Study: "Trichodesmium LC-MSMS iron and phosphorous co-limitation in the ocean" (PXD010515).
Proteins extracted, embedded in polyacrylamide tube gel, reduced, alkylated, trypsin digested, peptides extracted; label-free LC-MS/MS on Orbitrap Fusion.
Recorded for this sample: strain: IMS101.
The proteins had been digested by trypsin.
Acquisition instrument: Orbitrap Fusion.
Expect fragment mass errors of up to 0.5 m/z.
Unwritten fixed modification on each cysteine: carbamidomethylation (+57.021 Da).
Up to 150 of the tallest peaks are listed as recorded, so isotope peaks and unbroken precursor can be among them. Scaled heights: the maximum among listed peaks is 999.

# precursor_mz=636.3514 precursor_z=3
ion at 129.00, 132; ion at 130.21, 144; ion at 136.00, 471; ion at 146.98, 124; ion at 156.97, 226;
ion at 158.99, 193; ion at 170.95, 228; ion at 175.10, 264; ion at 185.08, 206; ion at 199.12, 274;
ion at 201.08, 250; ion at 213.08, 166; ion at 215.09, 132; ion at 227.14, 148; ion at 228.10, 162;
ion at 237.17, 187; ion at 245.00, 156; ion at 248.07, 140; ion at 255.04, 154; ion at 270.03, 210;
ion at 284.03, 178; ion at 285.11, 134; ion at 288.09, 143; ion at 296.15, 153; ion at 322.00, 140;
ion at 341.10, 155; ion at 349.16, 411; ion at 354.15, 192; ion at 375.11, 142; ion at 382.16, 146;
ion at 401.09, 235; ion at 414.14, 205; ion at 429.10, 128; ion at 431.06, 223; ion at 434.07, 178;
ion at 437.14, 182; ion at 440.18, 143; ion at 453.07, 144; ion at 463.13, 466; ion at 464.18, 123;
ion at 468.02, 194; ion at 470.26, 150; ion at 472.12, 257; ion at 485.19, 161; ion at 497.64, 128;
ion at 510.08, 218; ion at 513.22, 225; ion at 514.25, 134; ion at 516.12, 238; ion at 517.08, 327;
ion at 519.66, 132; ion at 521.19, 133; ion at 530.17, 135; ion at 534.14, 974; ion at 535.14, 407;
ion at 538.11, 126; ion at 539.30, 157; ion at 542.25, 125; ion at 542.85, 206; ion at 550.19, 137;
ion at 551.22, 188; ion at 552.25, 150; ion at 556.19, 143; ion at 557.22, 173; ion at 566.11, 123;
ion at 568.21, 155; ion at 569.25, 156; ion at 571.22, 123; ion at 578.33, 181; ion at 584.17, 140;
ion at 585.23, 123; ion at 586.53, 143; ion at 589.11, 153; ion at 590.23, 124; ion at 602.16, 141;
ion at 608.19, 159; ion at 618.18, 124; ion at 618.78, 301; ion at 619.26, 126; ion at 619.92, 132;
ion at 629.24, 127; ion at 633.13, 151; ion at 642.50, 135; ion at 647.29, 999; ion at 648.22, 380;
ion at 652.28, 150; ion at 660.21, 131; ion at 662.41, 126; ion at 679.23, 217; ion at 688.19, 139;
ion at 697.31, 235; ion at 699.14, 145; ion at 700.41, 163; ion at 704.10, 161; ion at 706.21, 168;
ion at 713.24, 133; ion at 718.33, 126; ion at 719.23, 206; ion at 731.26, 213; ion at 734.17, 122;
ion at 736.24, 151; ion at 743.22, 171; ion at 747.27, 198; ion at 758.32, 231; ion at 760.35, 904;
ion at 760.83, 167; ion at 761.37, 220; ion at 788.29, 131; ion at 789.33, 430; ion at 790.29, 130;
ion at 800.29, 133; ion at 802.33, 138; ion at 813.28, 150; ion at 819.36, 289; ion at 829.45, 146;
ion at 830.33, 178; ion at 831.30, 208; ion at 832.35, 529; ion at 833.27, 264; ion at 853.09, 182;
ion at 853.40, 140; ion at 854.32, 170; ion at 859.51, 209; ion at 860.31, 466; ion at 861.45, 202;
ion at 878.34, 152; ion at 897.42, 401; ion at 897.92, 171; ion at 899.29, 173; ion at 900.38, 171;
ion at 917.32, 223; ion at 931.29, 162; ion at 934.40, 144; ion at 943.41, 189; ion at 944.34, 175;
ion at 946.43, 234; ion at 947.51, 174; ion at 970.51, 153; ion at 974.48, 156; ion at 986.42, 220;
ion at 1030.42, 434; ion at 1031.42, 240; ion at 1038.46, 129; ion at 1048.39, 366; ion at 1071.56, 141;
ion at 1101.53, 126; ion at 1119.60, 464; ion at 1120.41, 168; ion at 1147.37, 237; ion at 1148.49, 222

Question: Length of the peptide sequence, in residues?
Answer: 17 residues long.

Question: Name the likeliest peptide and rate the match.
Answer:
1. ISGRPWYTSVIIANTTK (99%)

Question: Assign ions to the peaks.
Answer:
* 129.00 = y1-18
* 136.00 = Imm-Y
* 146.98 = y1
* 158.99 = Imm-W
* 201.08 = b2
* 248.07 = y2
* 349.16 = y3
* 414.14 = b4
* 463.13 = y4
* 464.18 = y4 13C
* 534.14 = y5
* 535.14 = y5 13C
* 629.24 = y6-18
* 647.29 = y6
* 648.22 = y6 13C
* 697.31 = b6
* 747.27 = y13(2+)
* 760.35 = y7
* 830.33 = b15(2+)
* 832.35 = a7
* 859.51 = y8
* 860.31 = b7
* 861.45 = b7 13C
* 897.42 = y16(2+)
* 946.43 = y9
* 947.51 = y9 13C
* 1048.39 = b9

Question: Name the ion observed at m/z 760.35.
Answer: The ion observed at m/z 760.35 is y7. It represents the last 7 residues (IIANTTK), charge 1+.

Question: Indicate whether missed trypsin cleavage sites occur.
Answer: Missed cleavages: none.

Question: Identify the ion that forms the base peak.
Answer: Peak at m/z 647.29, assigned y6: the last 6 residues (IANTTK), charge 1+.